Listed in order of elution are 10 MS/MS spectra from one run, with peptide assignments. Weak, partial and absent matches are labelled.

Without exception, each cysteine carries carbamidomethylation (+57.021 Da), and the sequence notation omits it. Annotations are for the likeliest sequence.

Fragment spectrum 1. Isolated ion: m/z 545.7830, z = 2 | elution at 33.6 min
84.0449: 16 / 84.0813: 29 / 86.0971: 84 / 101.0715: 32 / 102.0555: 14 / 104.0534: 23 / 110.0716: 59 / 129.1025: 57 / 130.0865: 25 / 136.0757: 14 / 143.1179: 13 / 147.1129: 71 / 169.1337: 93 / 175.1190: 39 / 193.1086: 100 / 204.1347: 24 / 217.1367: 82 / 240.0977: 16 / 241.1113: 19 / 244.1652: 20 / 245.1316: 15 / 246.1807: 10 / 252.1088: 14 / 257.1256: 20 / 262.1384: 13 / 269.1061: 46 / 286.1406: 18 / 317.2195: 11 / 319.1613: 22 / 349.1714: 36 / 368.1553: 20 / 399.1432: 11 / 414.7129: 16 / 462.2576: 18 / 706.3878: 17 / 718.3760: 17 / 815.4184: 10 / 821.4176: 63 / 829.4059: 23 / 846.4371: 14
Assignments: 147.1129 y1; 262.1384 y2; 349.1714 y3; 462.2576 y4; 718.3760 y6; 846.4371 y7; 245.1316 b2; 129.1025 y1-H2O; 130.0865 y1-NH3; 829.4059 y7-NH3; 414.7129 y7-H2O++; 217.1367 a2; 84.0449 Q-NH3 immonium; 84.0813 K-NH3 immonium; 86.0971 L/I immonium; 101.0715 Q immonium; 104.0534 M immonium
Shortlist: {"LMQQQISDK": "confident"}
Elemental formula: C45H79N13O16S | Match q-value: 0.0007 | Taxon: Caenorhabditis elegans | Neutral mass: 1089.551 Da | Order not fixed by the main ion series: L1-M2

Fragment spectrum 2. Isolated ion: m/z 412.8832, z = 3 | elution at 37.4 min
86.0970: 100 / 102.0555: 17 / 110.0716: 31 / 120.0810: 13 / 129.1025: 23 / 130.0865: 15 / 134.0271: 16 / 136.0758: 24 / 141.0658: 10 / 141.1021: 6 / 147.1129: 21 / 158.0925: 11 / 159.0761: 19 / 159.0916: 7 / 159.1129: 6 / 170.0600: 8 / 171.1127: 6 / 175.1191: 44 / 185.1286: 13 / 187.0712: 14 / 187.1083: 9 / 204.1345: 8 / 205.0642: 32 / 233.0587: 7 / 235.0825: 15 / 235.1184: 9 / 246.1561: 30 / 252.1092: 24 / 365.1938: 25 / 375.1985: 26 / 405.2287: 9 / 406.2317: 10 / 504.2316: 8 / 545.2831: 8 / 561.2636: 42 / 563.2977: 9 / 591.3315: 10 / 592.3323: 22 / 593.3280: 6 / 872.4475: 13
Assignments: 175.1191 y1; 246.1561 y2; 375.1985 y3; 561.2636 y5; 872.4475 y8; 365.1938 b3; 563.2977 b5; 158.0925 y1-NH3; 545.2831 b5-H2O; 159.0761 internal-GE-CO; 171.1127 internal-LG; 187.0712 internal-GE; 235.1184 internal-HP; 252.1092 internal-NH; 86.0970 L/I immonium; 102.0555 E immonium; 110.0716 H immonium
Shortlist: {"LNHPTLGEEAR": "confident"}
Elemental formula: C52H85N17O18 | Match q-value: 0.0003 | Taxon: Caenorhabditis elegans | Neutral mass: 1235.628 Da | Order not fixed by the main ion series: L1-H3, P4-T5, G7-E8

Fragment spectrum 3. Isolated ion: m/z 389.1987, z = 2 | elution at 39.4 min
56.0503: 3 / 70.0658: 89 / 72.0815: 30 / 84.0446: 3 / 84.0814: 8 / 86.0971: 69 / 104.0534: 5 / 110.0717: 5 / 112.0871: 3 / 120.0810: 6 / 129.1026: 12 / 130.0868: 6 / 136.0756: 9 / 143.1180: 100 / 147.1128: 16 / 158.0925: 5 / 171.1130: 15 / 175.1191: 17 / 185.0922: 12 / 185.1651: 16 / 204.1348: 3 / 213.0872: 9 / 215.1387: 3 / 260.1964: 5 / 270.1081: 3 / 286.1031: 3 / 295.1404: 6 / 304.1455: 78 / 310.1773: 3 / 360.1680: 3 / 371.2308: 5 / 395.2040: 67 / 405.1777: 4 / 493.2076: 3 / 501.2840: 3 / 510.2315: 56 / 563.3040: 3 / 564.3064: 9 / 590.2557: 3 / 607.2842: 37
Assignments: 175.1191 y1; 395.2040 y3; 510.2315 y4; 607.2842 y5; 304.1455 y5++; 171.1130 b2; 158.0925 y1-NH3; 493.2076 y4-NH3; 590.2557 y5-NH3; 295.1404 y5-H2O++; 143.1180 a2; 185.0922 internal-PD-CO; 213.0872 internal-PD; 270.1081 internal-PDG; 70.0658 P immonium; 86.0971 L/I immonium; 112.0871 R-NH3 immonium; 136.0756 Y immonium
Shortlist: {"GLPDGYR": "probable"}
Elemental formula: C34H52N10O11 | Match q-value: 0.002 | Taxon: Caenorhabditis elegans | Neutral mass: 776.383 Da | Order not fixed by the main ion series: G1-L2, G5-Y6

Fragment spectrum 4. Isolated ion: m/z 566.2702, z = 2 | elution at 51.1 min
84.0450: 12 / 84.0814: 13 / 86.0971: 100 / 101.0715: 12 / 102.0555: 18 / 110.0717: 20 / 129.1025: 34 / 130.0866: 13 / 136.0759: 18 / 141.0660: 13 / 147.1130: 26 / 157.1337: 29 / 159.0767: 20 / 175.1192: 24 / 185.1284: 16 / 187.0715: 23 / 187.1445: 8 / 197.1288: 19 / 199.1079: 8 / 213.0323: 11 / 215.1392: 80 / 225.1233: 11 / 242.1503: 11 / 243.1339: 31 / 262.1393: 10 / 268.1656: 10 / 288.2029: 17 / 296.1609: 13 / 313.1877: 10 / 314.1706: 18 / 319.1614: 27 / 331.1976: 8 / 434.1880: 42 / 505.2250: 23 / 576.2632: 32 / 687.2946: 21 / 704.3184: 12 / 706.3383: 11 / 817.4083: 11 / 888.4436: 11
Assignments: 175.1192 y1; 288.2029 y2; 84.0450 E-H2O immonium; 86.0971 L/I immonium; 102.0555 E immonium
Shortlist: {"DNENEELLR": "possible", "GAVAEDGDELR": "unlikely"}
Another sequence also explains some of the peaks.
Neutral mass: 1130.526 Da

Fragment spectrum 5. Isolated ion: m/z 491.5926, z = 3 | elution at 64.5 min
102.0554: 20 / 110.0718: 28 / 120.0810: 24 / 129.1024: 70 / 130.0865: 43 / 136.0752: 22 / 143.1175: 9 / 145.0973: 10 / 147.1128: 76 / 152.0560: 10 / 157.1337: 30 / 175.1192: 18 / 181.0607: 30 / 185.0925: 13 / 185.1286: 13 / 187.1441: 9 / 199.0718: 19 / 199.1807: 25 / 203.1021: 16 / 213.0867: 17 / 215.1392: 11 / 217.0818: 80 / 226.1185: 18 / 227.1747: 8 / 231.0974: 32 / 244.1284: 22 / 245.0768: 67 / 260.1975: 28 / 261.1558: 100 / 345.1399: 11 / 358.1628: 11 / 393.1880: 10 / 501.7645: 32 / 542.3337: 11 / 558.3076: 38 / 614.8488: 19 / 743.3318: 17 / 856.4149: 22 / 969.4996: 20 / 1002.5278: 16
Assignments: 147.1128 y1; 260.1975 y2; 1002.5278 y8; 501.7645 y8++; 558.3076 y9++; 614.8488 y10++; 245.0768 b2; 358.1628 b3; 129.1024 y1-H2O; 130.0865 y1-NH3; 217.0818 a2; 102.0554 E immonium
Shortlist: {"DELIAEREQELK": "probable"}
Elemental formula: C62H105N17O24 | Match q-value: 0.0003 | Taxon: Caenorhabditis elegans | Neutral mass: 1471.756 Da | Order not fixed by the main ion series: D1-E2, A5-E10

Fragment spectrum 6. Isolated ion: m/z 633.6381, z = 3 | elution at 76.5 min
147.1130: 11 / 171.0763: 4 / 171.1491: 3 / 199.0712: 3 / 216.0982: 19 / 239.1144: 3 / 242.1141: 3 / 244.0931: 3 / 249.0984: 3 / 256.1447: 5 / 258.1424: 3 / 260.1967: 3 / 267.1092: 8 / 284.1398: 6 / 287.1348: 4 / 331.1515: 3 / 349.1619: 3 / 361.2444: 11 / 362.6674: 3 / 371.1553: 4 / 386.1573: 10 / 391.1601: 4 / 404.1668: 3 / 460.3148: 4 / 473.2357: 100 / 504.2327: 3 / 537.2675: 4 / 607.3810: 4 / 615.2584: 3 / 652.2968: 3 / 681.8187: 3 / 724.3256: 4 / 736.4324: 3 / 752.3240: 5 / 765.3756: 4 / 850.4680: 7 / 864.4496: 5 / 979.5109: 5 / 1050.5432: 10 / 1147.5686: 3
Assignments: 147.1130 y1; 537.2675 y4; 652.2968 y5; 765.3756 y6; 864.4496 y7; 1050.5432 y8; 1147.5686 y9; 267.1092 b2; 404.1668 b3; 615.2584 b5; 752.3240 b6; 681.8187 b11++; 258.1424 y2-H2O; 249.0984 b2-H2O; 386.1573 b3-H2O; 239.1144 a2; 724.3256 a6; 349.1619 internal-HPN; 391.1601 internal-FNE
Shortlist: {"HEHPNHPWVIDFNEK": "confident"}
Elemental formula: C87H119N25O24 | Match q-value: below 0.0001 | Taxon: Caenorhabditis elegans | Neutral mass: 1897.892 Da | Order not fixed by the main ion series: H1-E2, P4-N5, F12-E14

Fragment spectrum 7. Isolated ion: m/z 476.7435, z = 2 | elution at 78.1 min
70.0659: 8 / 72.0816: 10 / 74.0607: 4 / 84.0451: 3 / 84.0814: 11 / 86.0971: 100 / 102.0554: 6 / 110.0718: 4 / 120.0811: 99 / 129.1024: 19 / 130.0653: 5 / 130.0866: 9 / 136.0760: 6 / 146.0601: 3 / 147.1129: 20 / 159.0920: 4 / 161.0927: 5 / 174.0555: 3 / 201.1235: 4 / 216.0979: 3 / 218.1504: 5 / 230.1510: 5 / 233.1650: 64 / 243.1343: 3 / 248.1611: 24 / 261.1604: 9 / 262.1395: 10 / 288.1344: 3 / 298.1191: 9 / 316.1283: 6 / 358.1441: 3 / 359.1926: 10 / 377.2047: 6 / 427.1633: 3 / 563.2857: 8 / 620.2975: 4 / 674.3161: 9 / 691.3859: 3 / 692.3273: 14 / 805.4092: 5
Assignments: 147.1129 y1; 248.1611 y2; 377.2047 y3; 563.2857 y4; 692.3273 y5; 805.4092 y6; 261.1604 b2; 129.1024 y1-H2O; 130.0866 y1-NH3; 230.1510 y2-H2O; 359.1926 y3-H2O; 674.3161 y5-H2O; 233.1650 a2; 243.1343 internal-IE; 288.1344 internal-EW-CO; 298.1191 internal-EW-H2O; 316.1283 internal-EW; 74.0607 T immonium; 84.0451 E-H2O immonium; 84.0814 K-NH3 immonium; 86.0971 L/I immonium; 102.0554 E immonium; 120.0811 F immonium; 159.0920 W immonium
Shortlist: {"FIEWETK": "confident"}
Elemental formula: C46H65N9O13 | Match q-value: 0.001 | Taxon: Caenorhabditis elegans | Neutral mass: 951.472 Da | Order not fixed by the main ion series: none

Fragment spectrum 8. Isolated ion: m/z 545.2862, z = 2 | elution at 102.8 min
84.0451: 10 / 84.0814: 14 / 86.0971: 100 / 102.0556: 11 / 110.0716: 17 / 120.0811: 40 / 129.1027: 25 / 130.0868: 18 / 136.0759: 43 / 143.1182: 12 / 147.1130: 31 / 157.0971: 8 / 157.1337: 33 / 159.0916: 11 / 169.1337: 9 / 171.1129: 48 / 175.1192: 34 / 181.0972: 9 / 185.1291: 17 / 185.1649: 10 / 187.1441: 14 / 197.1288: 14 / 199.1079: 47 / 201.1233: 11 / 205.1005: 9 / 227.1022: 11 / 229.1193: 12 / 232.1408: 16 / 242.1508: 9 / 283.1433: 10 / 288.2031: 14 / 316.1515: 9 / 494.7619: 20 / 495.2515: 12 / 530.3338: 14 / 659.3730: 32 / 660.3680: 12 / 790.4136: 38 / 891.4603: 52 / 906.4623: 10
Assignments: 175.1192 y1; 288.2031 y2; 530.3338 y4; 659.3730 y5; 790.4136 y6; 891.4603 y7; 494.7619 y8++; 199.1079 b2; 181.0972 b2-H2O; 171.1129 a2; 84.0451 E-H2O immonium; 86.0971 L/I immonium; 102.0556 E immonium
Shortlist: {"TPTMEELLR": "confident"}
Elemental formula: C46H80N12O16S | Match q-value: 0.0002 | Taxon: Caenorhabditis elegans | Neutral mass: 1088.558 Da | Order not fixed by the main ion series: E6-L7

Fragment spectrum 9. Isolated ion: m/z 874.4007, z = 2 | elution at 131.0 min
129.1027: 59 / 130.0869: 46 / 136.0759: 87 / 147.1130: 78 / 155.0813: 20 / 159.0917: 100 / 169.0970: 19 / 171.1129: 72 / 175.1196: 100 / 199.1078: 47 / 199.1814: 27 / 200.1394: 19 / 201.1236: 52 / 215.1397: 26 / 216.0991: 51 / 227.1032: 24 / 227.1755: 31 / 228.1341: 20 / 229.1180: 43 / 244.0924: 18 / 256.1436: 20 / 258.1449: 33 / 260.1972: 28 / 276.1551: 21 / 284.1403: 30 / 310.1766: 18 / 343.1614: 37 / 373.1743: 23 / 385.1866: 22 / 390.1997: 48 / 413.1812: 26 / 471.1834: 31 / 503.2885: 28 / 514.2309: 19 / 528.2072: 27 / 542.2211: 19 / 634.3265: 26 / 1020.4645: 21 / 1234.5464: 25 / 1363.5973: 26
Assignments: 147.1130 y1; 276.1551 y2; 390.1997 y3; 503.2885 y4; 634.3265 y5; 1020.4645 y8; 1234.5464 y10; 1363.5973 y11; 199.1078 b2; 385.1866 b3; 514.2309 b4; 129.1027 y1-H2O; 130.0869 y1-NH3; 258.1449 y2-H2O; 373.1743 y3-NH3; 171.1129 a2; 200.1394 internal-IN-CO; 201.1236 internal-VE-CO; 216.0991 internal-NE-CO; 228.1341 internal-IN; 229.1180 internal-VE; 244.0924 internal-NE; 256.1436 internal-PW-CO; 284.1403 internal-PW; 413.1812 internal-PWE; 528.2072 internal-PWED; 159.0917 W immonium
Shortlist: {"TPWEDVEQEMINEK": "confident"}
Elemental formula: C75H114N18O28S | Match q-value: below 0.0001 | Taxon: Caenorhabditis elegans | Neutral mass: 1746.787 Da | Order not fixed by the main ion series: T1-P2, D5-V6, E7-E9

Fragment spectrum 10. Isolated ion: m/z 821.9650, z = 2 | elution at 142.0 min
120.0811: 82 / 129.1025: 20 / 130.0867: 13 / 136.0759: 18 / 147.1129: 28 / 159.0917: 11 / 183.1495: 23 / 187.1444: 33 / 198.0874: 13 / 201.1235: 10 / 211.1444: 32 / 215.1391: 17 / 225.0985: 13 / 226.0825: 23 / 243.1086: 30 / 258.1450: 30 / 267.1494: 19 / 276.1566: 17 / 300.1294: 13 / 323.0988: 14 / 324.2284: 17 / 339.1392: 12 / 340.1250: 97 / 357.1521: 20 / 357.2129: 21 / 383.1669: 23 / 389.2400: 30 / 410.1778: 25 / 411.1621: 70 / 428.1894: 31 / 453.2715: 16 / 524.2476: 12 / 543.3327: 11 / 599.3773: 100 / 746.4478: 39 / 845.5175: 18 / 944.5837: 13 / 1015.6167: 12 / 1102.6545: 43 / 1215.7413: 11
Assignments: 147.1129 y1; 276.1566 y2; 389.2400 y3; 599.3773 y5; 746.4478 y6; 845.5175 y7; 944.5837 y8; 1015.6167 y9; 1102.6545 y10; 1215.7413 y11; 243.1086 b2; 357.1521 b3; 428.1894 b4; 129.1025 y1-H2O; 130.0867 y1-NH3; 258.1450 y2-H2O; 225.0985 b2-H2O; 226.0825 b2-NH3; 339.1392 b3-H2O; 340.1250 b3-NH3; 410.1778 b4-H2O; 411.1621 b4-NH3; 524.2476 b5-NH3; 183.1495 internal-PI-CO; 201.1235 internal-IS; 211.1444 internal-PI; 300.1294 internal-NNA; 324.2284 internal-PII; 357.2129 internal-SAVV; 453.2715 internal-PIIE; 120.0811 F immonium
Shortlist: {"QNNAISAVVFPIIEK": "confident"}
Elemental formula: C75H123N19O22 | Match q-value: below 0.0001 | Taxon: Caenorhabditis elegans | Neutral mass: 1641.915 Da | Order not fixed by the main ion series: Q1-N2, P11-I12

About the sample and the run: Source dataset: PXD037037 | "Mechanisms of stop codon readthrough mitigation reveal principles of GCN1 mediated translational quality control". The study's record names Caenorhabditis elegans and Homo sapiens. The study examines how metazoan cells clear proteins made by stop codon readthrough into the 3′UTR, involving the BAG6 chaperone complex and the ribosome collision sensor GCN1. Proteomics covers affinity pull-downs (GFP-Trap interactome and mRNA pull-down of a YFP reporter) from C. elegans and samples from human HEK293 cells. Digestion: trypsin. The measurements used Q Exactive HF as the mass spectrometer and HCD for fragmentation.